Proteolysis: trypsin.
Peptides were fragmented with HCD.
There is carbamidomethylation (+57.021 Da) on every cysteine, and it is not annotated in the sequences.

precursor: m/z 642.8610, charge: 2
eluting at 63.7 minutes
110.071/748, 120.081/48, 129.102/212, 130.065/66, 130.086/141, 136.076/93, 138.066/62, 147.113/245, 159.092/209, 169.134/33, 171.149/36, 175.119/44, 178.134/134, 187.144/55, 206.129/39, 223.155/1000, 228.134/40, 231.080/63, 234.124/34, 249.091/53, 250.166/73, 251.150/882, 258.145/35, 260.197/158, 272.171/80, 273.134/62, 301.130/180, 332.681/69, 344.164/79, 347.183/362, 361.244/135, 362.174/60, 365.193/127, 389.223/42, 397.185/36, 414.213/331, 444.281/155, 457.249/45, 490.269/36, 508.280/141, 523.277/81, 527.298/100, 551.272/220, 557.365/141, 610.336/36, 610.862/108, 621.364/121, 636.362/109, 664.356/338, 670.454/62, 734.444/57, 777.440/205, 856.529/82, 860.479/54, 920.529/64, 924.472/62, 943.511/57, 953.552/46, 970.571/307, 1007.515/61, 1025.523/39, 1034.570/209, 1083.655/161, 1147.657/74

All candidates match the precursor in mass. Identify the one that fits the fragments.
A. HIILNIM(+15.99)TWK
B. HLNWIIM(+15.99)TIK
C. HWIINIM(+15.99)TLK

Answer: B, HLNWIIM(+15.99)TIK.

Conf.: 0.99
Fragment annotation: 110.071 is imm H; 129.102 is y1-H2O; 130.086 is y1-NH3; 147.113 is y1; 159.092 is imm W; 223.155 is a2; 228.134 is internal-LN; 231.080 is internal-M(+15.99)T-H2O; 249.091 is internal-M(+15.99)T; 251.150 is b2; 260.197 is y2; 273.134 is internal-NW-CO; 301.130 is internal-NW; 332.681 is b5++; 344.164 is internal-IM(+15.99)T-H2O; 347.183 is b3-H2O; 361.244 is y3; 362.174 is internal-IM(+15.99)T; 365.193 is b3; 389.223 is b6++; 414.213 is internal-LNW; 444.281 is y4-CH4SO; 490.269 is y4-H2O; 508.280 is y4; 523.277 is a4; 527.298 is internal-LNWI; 551.272 is b4; 557.365 is y5-CH4SO; 610.862 is precursor-CH4SO++; 621.364 is y5; 636.362 is a5; 664.356 is b5; 670.454 is y6-CH4SO; 734.444 is y6; 777.440 is b6; 856.529 is y7-CH4SO; 860.479 is b7-CH4SO; 920.529 is y7; 924.472 is b7; 970.571 is y8-CH4SO; 1007.515 is b8-H2O; 1025.523 is b8; 1034.570 is y8; 1083.655 is y9-CH4SO; 1147.657 is y9